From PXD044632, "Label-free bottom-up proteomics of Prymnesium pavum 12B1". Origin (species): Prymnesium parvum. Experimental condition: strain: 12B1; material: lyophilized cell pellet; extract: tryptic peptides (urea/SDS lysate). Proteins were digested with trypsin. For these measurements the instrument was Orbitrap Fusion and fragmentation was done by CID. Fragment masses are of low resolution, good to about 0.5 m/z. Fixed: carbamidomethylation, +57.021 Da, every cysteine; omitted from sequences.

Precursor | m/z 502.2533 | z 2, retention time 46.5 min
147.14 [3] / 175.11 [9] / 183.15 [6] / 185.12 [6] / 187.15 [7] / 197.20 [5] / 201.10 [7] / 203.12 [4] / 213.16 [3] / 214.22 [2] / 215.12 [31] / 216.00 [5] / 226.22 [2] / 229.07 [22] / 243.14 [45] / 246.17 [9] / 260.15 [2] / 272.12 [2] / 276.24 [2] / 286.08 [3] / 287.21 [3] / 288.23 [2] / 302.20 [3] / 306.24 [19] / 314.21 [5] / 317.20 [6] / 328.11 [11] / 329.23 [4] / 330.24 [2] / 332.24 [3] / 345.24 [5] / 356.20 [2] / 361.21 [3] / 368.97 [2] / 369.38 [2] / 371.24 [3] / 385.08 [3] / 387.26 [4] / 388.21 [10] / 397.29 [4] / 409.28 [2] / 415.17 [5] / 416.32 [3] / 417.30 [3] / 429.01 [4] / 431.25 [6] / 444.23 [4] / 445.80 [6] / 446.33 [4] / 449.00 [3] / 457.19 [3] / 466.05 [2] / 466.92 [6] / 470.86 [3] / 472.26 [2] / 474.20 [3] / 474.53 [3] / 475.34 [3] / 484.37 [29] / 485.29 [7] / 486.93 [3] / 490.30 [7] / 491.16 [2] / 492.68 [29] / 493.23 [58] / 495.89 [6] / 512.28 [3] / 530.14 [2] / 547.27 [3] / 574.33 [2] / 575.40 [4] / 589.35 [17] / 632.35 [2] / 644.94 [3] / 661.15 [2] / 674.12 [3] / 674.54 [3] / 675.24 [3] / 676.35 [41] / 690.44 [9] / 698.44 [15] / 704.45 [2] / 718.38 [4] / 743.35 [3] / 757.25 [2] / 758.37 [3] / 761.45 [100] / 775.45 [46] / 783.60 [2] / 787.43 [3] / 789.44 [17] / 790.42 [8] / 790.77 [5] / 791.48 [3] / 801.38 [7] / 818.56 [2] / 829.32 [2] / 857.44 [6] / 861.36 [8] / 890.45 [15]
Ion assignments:
y1	175.11
y2	246.17
y3	345.24
y5	589.35
y6	676.35
y7	775.45
y7++	388.21
y8	890.45
b2	229.07
b3	328.11
b4	415.17
b8	829.32
b4-H2O	397.29
b5-H2O	512.28
a2	201.10
prec-H2O++	493.23
Candidate: LDVSDEVAR (very high)
Calculated monoisotopic mass: 1002.4982 Da | Error: -6.1 ppm | Share of listed intensity explained: 32% | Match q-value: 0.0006 | Species: Prymnesium parvum